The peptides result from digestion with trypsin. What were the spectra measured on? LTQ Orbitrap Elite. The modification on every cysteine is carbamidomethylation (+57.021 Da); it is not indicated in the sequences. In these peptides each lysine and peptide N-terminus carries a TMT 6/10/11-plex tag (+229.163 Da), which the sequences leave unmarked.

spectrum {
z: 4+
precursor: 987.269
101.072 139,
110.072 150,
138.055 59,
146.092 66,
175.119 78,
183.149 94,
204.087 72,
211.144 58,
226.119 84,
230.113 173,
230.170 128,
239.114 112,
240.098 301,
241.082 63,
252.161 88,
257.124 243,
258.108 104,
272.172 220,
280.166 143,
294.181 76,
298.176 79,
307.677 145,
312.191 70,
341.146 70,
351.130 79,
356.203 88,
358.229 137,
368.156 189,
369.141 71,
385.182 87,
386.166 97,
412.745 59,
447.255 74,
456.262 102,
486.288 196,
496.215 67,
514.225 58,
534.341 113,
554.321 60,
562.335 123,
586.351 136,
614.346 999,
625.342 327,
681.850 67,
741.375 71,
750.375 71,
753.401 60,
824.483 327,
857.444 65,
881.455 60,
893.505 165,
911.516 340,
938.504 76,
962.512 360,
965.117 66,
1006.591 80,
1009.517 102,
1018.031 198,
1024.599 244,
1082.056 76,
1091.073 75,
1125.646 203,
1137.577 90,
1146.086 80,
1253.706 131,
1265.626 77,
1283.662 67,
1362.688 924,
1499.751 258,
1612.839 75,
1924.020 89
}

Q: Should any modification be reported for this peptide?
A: The answer is no.

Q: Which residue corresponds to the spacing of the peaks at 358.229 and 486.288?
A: The step is 128.059; glutamine (Q) has residue mass 128.059 and matches it.

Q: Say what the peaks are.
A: 175.119 y(1) +R, 272.172 y(2) +P, 625.342 y(5) +PQQ, 753.401 y(6) +Q, 881.455 y(7) +Q, 1009.517 y(8) +Q, 1137.577 y(9) +Q, 1265.626 y(10) +Q, 1362.688 y(11) +P, 681.850 y(11)²⁺, 1499.751 y(12) +H, 750.375 y(12)²⁺, 1612.839 y(13) +L, 857.444 y(14)²⁺ +T, 1924.020 y(16) +PL, 962.512 y(16)²⁺, 358.229 b(1) +Q, 486.288 b(2) +Q, 614.346 b(3) +Q, 824.483 b(5) +PL, 911.516 b(6) +S, 1024.599 b(7) +L, 1125.646 b(8) +T, 1253.706 b(9) +Q, 1018.031 y(17)-NH3²⁺, 1082.056 y(18)-NH3²⁺, 1146.086 y(19)-NH3²⁺, 893.505 b(6)-H2O, 1006.591 b(7)-H2O, 586.351 a(3), 183.149 internal PL-CO, 211.144 internal PL, 226.119 internal QP, 230.113 internal TQ, 240.098 internal QE-H2O, 257.124 internal QQ, 258.108 internal QE, 280.166 internal PLS-H2O, 294.181 internal PLT-H2O, 298.176 internal PLS, 312.191 internal PLT, 368.156 internal QQE-H2O, 385.182 internal QQQ, 386.166 internal QQE, 514.225 internal QQEQ, 562.335 internal PLTLH, 101.072 Imm-Q, 110.072 Imm-H, 230.170 whole tag

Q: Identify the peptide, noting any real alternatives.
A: QQQPLSLTQQEQQQQPLTLHPQQQQQPQQPR
Probability correct: 99%

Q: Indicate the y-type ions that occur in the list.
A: y1, y2, y5, y6, y7, y8, y9, y10, y11, y12, y13, y14 and y16.

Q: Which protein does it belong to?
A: Extracellular calcium-sensing receptor (Casr, P48442), residues 932 to 962.

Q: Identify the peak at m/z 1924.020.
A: The peak at m/z 1924.020 comes from y(16), that is, the last 16 residues (PLTLHPQQQQQPQQPR), charge 1+.